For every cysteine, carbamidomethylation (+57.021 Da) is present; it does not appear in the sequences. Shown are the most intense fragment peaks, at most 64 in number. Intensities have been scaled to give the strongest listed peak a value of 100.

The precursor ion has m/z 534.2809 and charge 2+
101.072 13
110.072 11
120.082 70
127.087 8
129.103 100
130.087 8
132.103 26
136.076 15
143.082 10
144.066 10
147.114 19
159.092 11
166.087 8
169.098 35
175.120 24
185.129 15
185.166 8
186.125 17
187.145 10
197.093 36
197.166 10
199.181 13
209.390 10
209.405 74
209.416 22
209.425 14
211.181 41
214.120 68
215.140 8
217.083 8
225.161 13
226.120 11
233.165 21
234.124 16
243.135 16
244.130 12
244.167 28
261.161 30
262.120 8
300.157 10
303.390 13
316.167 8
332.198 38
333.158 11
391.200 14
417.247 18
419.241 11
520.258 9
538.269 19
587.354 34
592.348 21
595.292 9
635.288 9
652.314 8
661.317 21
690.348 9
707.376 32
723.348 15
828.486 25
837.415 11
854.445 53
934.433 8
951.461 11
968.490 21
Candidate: VNFDKFGQL
ID confidence: 99%
Matched intensity: 35%
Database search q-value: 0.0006
Taxon: Drosophila melanogaster
Termini: one end was not made by the enzyme
Residues whose order the peaks leave open: K5-Q8
Marked peaks:
101.072 imm(Q)
120.082 imm(F)
132.103 y1+
186.125 a2+
197.093 b2-NH3+
214.120 b2+
243.135 y2-NH3+
300.157 y3-NH3+
333.158 int(FGQ)
391.200 int(FDK)
538.269 int(FDKF)
592.348 y5+
690.348 y6-NH3+
707.376 y6+
837.415 y7-NH3+
854.445 y7+
951.461 y8-NH3+
968.490 y8+

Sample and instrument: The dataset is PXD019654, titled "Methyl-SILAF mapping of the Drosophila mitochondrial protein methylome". The material is from Drosophila melanogaster. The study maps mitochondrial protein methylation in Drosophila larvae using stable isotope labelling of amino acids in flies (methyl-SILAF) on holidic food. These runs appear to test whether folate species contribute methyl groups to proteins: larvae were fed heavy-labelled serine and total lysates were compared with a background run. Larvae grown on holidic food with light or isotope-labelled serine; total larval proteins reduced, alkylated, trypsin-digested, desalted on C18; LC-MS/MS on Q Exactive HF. Protein cleavage by trypsin. The data were collected using HCD fragmentation.